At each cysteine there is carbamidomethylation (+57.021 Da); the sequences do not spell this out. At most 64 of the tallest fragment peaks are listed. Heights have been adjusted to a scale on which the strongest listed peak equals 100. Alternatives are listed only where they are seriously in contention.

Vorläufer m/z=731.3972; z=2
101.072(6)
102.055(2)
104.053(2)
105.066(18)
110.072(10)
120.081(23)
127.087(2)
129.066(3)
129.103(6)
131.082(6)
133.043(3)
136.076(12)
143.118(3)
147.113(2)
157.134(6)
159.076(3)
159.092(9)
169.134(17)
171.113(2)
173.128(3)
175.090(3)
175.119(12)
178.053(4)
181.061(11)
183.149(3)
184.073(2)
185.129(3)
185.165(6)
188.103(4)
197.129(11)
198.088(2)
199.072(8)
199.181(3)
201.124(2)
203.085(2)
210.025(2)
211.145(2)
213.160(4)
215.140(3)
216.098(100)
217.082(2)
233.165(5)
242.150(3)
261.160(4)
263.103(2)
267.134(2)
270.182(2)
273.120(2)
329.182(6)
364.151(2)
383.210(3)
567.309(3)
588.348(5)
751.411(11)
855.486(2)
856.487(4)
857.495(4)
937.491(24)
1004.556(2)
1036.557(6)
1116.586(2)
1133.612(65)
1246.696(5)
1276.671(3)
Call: SQIPVWYSNLVR
Probability: 99%
PTMs: none
Elemental formula: C68H104N18O18
Theoretical neutral mass: 1460.7776 Da
Precursor error: +1.5 ppm
Share of listed intensity explained: 67%
Backbone bonds with an ion: 7 of 11
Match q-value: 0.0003
Neutral mass: 1460.780 Da
Assignments:
101.07 imm. Q
136.08 imm. Y
159.09 imm. W
169.13 internal-PV-CO
175.12 y(1)
183.15 internal-IP-CO
185.17 internal-LV-CO
188.10 a(2)
197.13 internal-PV
198.09 b(2)-H2O
199.07 b(2)-NH3
211.15 internal-IP
213.16 internal-LV
216.10 b(2)
242.15 internal-QI
329.18 b(3)
383.21 internal-PVW
567.31 y(9)++
588.35 y(5)
751.41 y(6)
937.49 y(7)
1036.56 y(8)
1116.59 y(9)-NH3
1133.61 y(9)
1246.70 y(10)

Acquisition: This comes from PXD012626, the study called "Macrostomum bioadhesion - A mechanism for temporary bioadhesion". Sample from Macrostomum lignano. Digestion enzyme: trypsin. Fragmentation: HCD; instrument: Q Exactive.